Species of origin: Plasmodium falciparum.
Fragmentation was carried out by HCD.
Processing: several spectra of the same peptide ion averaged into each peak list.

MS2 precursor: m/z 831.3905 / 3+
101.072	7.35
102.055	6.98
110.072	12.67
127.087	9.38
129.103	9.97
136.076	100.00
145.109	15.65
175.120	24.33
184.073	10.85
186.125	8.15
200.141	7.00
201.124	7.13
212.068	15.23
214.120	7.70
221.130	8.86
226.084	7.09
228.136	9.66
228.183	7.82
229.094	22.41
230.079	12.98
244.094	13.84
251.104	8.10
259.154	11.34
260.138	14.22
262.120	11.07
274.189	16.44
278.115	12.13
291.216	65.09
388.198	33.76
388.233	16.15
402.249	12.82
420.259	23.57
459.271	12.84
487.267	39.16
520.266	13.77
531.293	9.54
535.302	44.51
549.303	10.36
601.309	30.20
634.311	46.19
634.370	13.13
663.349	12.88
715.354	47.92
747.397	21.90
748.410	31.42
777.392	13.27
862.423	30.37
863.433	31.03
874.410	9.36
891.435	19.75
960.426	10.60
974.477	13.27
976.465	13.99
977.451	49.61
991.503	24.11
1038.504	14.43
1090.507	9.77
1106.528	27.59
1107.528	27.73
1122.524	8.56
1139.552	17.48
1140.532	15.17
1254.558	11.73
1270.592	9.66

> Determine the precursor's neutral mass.
Evaluating 3 × (m/z − 1.00728) gives 2491.150 Da.

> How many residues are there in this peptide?
18 amino acid residues.

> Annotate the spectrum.
y1 = 291.216, y2 = 420.259, y3 = 549.303, y4 = 663.349, y5 = 777.392, y6 = 891.435, y7 = 1038.504, y8 = 1139.552, b1 = 259.154, b3 = 520.266, b4 = 634.311, b5 = 747.397, b6 = 862.423, b7 = 977.451, b9 = 1254.558, y1-NH3 = 274.189, y2-H2O = 402.249, y3-H2O = 531.293, y6-NH3 = 874.410, b7-NH3 = 960.426, int. NV-CO = 186.125, int. NI-CO = 200.141, int. VT = 201.124, int. NV = 214.120, int. NE-H2O = 226.084, int. NI = 228.136, int. NN = 229.094, int. NE = 244.094, int. FN = 262.120, int. YN = 278.115, immonium E = 102.055, immonium Y = 136.076, cleaved tag = 145.109, b6 M+1 = 863.433

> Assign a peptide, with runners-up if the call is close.
(itraq4)-NFNNIDDYNVTFNNNEEK(itraq4)
Confidence: confident

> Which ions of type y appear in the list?
y1, y2, y3, y4, y5, y6, y7 and y8.

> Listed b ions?
b1, b3, b4, b5, b6, b7 and b9.

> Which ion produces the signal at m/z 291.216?
That's y1 at m/z 291.216, in other words the last residue (K), charge 1+.

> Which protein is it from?
Chorismate synthase (CS, C6KT66), residues 411 to 428.